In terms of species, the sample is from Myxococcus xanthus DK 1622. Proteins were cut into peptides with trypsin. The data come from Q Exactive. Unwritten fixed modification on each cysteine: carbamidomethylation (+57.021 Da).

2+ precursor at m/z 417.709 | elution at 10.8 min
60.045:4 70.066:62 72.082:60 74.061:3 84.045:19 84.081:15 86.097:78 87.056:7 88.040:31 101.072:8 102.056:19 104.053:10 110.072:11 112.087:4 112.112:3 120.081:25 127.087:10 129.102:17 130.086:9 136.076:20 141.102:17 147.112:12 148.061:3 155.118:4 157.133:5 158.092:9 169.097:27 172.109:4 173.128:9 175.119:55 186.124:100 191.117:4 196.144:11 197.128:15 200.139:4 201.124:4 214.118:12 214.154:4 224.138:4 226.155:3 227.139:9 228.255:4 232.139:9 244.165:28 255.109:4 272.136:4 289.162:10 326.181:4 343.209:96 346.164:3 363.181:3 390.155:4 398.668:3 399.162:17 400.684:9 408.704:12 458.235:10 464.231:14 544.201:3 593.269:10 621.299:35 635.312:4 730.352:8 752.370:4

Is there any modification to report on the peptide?
No modification to report.

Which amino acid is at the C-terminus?
Arginine (R).

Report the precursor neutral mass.
By the relation M = (m/z − 1.00728) × 2, M is 833.403 Da.

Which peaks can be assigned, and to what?
a_2	186.12
y_3	343.21
imm P	70.07
imm V	72.08
y_1	175.12
y_5	621.30
imm D	88.04
int. PA	169.10
imm Y	136.08
int. PA-CO	141.10
prec-H2O^2+	408.70
b_2	214.12
y_4	458.24
y_1-NH3	158.09
a_1	87.06
y_3-NH3	326.18
imm R-NH3	112.09

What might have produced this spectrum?
#1 NVYDPAR (prob. 0.95)

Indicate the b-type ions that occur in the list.
b2.